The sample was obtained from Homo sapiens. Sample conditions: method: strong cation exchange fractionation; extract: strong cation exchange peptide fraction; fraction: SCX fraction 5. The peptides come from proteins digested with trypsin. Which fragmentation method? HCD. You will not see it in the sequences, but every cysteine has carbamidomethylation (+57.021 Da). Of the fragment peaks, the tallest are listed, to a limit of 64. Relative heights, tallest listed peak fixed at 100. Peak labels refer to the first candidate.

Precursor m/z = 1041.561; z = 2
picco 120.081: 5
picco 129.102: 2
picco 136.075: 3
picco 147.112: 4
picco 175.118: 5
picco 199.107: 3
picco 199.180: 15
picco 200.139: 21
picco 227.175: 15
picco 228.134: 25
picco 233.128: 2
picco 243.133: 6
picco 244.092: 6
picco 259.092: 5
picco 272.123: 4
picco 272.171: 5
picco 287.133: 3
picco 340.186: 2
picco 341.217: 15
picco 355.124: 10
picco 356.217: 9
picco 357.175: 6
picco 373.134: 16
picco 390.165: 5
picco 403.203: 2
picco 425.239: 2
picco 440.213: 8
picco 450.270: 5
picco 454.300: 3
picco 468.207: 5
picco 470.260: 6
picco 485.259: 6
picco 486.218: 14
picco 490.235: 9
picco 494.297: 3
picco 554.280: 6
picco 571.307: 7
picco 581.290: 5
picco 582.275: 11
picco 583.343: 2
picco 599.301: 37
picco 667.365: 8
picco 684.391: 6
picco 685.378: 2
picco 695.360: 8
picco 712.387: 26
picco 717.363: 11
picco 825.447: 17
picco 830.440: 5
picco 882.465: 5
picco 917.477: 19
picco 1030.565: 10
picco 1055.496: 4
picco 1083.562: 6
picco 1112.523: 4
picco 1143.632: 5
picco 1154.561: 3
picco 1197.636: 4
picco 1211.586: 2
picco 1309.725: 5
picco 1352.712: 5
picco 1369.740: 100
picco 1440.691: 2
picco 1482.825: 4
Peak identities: y1 = 175.118, y3 = 403.203, y4 = 490.235, y6 = 717.363, y7 = 830.440, y8 = 917.477, y9 = 1030.565, y12 = 1369.740, y12 2+ = 685.378, y13 = 1482.825, b2 = 227.175, b3 = 356.217, b4 = 485.259, b5 = 599.301, b6 = 712.387, y12-NH3 = 1352.712, b5-H2O = 581.290, b5-NH3 = 582.275, b6-NH3 = 695.360, a2 = 199.180, a5 = 571.307, a6 = 684.391, int(NI-CO) = 200.139, int(NI) = 228.134, int(IE) = 243.133, int(EN) = 244.092, int(EE) = 259.092, int(IPE) = 340.186, int(LNL) = 341.217, int(EEN-H2O) = 355.124, int(ENI) = 357.175, int(EEN) = 373.134, int(IEEN) = 486.218
Candidate peptides:
* IIEENIPELLSLNLSNNR via the M+1 peak 0.90
Formula: C90H153N25O31 | Matched intensity: 76% | Backbone bonds with an ion: 12 of 17 | Measured neutral mass: 2081.107 Da (M+1 peak) | Residues whose order the peaks leave open: P7-L9, N13-L14